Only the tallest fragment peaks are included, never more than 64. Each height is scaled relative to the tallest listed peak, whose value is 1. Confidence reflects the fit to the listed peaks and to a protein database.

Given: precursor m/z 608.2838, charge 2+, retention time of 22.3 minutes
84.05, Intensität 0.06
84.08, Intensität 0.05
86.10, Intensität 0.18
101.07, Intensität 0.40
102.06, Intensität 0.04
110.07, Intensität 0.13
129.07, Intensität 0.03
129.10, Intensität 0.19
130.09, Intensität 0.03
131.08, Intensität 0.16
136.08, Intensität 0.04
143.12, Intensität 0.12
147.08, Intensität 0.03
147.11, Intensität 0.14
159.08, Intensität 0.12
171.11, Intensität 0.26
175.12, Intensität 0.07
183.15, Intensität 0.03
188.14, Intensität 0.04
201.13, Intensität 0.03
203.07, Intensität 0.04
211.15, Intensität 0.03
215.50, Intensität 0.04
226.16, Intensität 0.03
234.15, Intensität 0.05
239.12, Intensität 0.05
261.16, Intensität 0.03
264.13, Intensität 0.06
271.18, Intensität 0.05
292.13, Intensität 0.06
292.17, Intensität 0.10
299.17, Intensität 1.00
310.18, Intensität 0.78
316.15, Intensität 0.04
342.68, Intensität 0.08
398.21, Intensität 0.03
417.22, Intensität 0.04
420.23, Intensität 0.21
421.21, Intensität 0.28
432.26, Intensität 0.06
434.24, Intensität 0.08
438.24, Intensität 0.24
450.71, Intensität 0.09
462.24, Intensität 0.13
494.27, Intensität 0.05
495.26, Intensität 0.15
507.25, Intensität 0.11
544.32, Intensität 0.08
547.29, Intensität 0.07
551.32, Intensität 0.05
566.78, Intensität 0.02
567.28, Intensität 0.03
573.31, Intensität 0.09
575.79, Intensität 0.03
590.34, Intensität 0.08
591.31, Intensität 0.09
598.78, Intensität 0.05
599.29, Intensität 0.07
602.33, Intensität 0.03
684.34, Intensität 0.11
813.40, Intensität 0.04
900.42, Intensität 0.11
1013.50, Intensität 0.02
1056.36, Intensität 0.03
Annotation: 175.12 (y1), 432.26 (y4), 547.29 (y5), 684.34 (y6), 342.68 (y6(2+)), 900.42 (y8), 450.71 (y8(2+)), 1013.50 (y9), 507.25 (y9(2+)), 203.07 (b2), 316.15 (b3), 599.29 (prec-18(2+)), 84.05 (imm(E-18)), 86.10 (imm(L/I)), 102.06 (imm(E)), 110.07 (imm(H))
Leading candidate: SDISEHDSVAR
Confidence: confident
Other contenders: none close
Mods: none; Formula: C48H78N16O21; Error: +0.2 ppm; Cleavages seen: 6 of 10; Taxon: Ectocarpus siliculosus; Observed mass: 1214.553 Da

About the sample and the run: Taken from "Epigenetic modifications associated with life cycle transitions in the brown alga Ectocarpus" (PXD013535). The biological source of the sample is Ectocarpus siliculosus. Conditions of this sample: strain: Ec32; material: histones from isolated nuclei; extract: acid-extracted histones, SDS-PAGE gel band, protease digest. The sample was digested using trypsin. The peptide ions were fragmented by HCD; the mass spectrometer was Q Exactive HF-X.